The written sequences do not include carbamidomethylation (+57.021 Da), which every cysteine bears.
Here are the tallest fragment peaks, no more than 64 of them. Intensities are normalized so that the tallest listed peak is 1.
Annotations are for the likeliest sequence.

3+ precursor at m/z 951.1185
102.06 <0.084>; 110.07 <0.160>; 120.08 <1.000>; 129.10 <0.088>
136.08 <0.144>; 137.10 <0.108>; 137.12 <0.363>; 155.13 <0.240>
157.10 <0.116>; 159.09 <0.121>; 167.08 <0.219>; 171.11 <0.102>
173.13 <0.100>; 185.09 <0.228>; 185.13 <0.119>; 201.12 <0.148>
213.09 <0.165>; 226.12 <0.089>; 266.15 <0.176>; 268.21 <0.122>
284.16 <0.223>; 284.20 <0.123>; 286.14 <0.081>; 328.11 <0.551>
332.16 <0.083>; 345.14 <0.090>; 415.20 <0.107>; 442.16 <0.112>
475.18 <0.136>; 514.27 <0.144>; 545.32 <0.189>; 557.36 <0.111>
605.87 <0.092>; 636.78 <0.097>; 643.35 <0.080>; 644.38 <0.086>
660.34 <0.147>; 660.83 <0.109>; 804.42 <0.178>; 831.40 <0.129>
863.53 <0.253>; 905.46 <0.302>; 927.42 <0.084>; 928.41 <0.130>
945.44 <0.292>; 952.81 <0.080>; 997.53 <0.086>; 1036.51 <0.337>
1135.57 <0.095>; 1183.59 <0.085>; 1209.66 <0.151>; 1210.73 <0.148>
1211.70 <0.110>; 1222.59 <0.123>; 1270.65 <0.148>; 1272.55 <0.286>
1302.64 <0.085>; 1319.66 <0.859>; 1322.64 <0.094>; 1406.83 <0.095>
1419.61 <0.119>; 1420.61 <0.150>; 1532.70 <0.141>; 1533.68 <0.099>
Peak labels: 155.13 = y(1)+, 268.21 = y(2)+, 545.32 = y(4)+, 644.38 = y(5)+, 804.42 = y(6)+, 905.46 = y(7)+, 1036.51 = y(8)+, 1135.57 = y(9)+, 1222.59 = y(10)+, 1319.66 = y(11)+, 660.34 = y(11)++, 514.27 = b(4)+, 831.40 = b(7)+, 945.44 = b(8)+, 1272.55 = b(11)+, 636.78 = b(11)++, 1419.61 = b(12)+, 1532.70 = b(13)+, 137.12 = y(1)-H2O+, 1302.64 = y(11)-NH3+, 927.42 = b(8)-H2O+, 928.41 = b(8)-NH3+, 157.10 = int PS-CO, 167.08 = int PS-H2O, 185.09 = int PS, 213.09 = int PD, 266.15 = int PSV-H2O, 284.16 = int PSV, 328.11 = int PDD, 332.16 = int VMT, 345.14 = int TEN, 415.20 = int PSVM, 442.16 = int NPDD, 475.18 = int PDDF, 102.06 = imm. E, 120.08 = imm. F, 136.08 = imm. Y, 1420.61 = b(12)+ 13C
Suggested sequence: K[Label:13C(6)15N(2)]TFESTENPDDFLPSVMTCVNYLK[Label:13C(6)15N(2)] (confidence 99%)
Modified residues: a heavy SILAC label on K1 and a heavy SILAC label on K24
Calculated monoisotopic mass: 2850.3427 Da
Precursor mass error: -3.2 ppm
Source protein: E3 ubiquitin-protein ligase TRIP12 (TRIP12, Q14669)
Protein's organism: Homo sapiens
Neutral mass: 2850.334 Da
Residues the ladder does not order: K1-E4, S5-E7, P9-D11, N21-Y22

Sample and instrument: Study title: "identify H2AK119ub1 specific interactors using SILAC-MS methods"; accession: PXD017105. Sampled organism(s): Homo sapiens. Sample details: strain: HEK293T; material: nuclear extract pull-down; extract: mononucleosome pull-down, in-gel digest; bait: H2AK119ub1 mononucleosome and unmodified H2A mononucleosome mixed. The peptides result from digestion with trypsin. The instrument was Q Exactive, and the fragmentation method was HCD.